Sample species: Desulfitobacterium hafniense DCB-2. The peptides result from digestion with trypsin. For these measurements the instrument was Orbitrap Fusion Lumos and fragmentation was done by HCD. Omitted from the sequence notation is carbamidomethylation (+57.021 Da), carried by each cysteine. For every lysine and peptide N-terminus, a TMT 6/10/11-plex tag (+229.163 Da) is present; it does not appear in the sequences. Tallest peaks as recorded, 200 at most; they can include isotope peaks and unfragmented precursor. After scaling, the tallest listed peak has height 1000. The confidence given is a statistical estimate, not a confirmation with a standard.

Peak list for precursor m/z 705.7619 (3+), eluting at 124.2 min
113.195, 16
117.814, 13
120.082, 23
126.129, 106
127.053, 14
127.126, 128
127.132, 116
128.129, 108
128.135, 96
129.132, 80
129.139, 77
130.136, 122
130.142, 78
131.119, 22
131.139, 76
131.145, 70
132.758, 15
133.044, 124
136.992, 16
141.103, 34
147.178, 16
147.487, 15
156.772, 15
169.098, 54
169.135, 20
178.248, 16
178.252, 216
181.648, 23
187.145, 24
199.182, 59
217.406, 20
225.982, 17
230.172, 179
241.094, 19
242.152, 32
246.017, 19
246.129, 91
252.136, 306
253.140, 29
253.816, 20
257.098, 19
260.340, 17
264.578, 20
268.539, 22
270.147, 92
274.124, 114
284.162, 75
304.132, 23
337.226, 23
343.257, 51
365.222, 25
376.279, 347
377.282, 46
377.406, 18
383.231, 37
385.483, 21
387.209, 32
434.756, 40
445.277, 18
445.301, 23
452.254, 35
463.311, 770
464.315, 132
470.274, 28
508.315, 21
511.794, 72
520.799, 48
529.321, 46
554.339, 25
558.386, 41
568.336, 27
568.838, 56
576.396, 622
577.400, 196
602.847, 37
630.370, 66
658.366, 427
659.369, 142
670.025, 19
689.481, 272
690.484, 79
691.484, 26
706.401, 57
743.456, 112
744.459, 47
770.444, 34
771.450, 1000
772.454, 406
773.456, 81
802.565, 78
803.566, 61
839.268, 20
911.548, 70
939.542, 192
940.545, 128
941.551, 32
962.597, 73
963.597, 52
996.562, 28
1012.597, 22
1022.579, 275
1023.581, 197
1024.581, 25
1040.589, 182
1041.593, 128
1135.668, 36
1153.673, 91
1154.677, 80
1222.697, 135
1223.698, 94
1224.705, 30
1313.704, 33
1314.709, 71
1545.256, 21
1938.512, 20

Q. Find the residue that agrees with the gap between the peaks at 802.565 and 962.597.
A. The residue mass of cysteine (C) with carbamidomethylation is 160.031, which matches the gap of 160.032.

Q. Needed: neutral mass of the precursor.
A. A neutral mass of 2114.264 Da follows from (m/z − 1.00728) × 3.

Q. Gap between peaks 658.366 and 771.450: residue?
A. The observed gap, 113.084, agrees with the residue mass of leucine or isoleucine (L/I), 113.084.

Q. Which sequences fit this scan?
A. IGEELPATLCLIISK
Estimated probability: 0.99
Lower-ranked matches: -

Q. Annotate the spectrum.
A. 376.279 y1 | 463.311 y2 | 576.396 y3 | 689.481 y4 | 802.565 y5 | 962.597 y6 | 343.257 b1 | 529.321 b3 | 658.366 b4 | 771.450 b5 | 939.542 b7 | 1040.589 b8 | 1153.673 b9 | 1313.704 b10 | 445.301 y2-H2O | 558.386 y3-H2O | 1022.579 b8-H2O | 1135.668 b9-H2O | 630.370 a4 | 743.456 a5 | 911.548 a7 | 1012.597 a8 | 141.103 int. PA-CO | 169.098 int. PA | 246.129 int. LC-CO | 252.136 int. PAT-H2O | 270.147 int. PAT | 274.124 int. LC | 383.231 int. LPAT | 387.209 int. LCL | 133.044 immonium C(cam) | 230.172 intact tag | 126.129 tag reporter | 127.126 tag reporter | 127.132 tag reporter | 128.129 tag reporter | 128.135 tag reporter | 129.132 tag reporter | 129.139 tag reporter | 130.136 tag reporter | 130.142 tag reporter | 131.139 tag reporter | 131.145 tag reporter | 253.140 int. PAT-H2O isotope | 377.282 y1 isotope | 464.315 y2 isotope | 577.400 y3 isotope | 659.369 b4 isotope | 690.484 y4 isotope | 691.484 y4 2nd isotope | 744.459 a5 isotope | 772.454 b5 isotope | 773.456 b5 2nd isotope | 803.566 y5 isotope | 940.545 b7 isotope | 941.551 b7 2nd isotope | 963.597 y6 isotope | 1023.581 b8-H2O isotope | 1024.581 b8-H2O 2nd isotope | 1041.593 b8 isotope | 1154.677 b9 isotope

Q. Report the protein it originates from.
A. Glucose-6-phosphate isomerase (pgi, B8G1G1), residues 163 to 177.